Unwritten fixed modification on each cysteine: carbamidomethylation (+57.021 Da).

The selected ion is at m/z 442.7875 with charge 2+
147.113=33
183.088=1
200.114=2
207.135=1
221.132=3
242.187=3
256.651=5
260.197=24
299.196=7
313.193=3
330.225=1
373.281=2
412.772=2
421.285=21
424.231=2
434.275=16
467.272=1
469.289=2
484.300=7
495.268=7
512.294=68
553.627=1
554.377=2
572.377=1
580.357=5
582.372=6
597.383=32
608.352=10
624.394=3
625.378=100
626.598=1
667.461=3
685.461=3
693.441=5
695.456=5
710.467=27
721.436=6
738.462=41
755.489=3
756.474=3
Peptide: (+43.01)-RLQAIIK [80%]; or (+43.01)-RIQALLK [10%]
These differ only by I and L, which have the same mass.
Measured neutral mass: 883.560 Da
Marked peaks, taking the likeliest candidate:
147.11,y(1)
200.11,b(1)
242.19,y(2)-18
256.65,b(4)^2
260.20,y(2)
373.28,y(3)
424.23,b(3)-17
434.28,prec-17^2
484.30,a(4)
495.27,b(4)-17
512.29,b(4)
572.38,y(5)
597.38,a(5)
608.35,b(5)-17
625.38,b(5)
685.46,y(6)
710.47,a(6)
721.44,b(6)-17
738.46,b(6)

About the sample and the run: Species in the dataset: Homo sapiens and Mus musculus. Sample details: genotype: JMJD5 catalytically dead mutant. The digesting enzyme was trypsin. How were the spectra acquired? On Orbitrap Fusion Lumos, using HCD.